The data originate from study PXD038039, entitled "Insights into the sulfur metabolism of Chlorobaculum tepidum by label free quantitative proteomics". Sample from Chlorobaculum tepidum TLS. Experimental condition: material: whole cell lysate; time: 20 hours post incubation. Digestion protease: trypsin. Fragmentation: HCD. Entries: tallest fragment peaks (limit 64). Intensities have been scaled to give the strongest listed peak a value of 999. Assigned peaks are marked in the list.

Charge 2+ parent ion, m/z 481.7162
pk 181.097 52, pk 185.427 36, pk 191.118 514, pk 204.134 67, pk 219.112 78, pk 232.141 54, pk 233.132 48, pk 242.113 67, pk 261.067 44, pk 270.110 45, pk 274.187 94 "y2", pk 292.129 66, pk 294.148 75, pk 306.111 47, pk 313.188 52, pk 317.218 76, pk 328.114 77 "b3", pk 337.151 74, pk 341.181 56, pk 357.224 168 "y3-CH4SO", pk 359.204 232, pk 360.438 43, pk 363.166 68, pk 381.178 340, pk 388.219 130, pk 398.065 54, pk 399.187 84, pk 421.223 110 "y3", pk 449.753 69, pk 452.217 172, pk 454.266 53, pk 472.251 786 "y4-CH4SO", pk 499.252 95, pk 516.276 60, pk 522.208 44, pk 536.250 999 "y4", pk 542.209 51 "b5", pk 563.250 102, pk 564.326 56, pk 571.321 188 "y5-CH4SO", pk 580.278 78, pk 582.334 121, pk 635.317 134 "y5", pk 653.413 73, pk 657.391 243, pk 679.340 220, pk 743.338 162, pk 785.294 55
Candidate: (pyro)-QDTVDM(ox)VR
Match confidence: secure, 99%
Modified residues: cyclisation to pyroglutamate on the N-terminus and oxidation on M6 | Theoretical neutral mass: 961.4175 Da | Cleavages seen: 4 of 7 | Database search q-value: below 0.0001 | Neutral mass: 961.418 Da
Further peaks fit a co-eluting peptide: AFYQASM(ox)K/2 at m/z 481.23, with b2 219.112, y2 294.148, y3 381.178, y4 452.217, y5 580.278, y6 743.338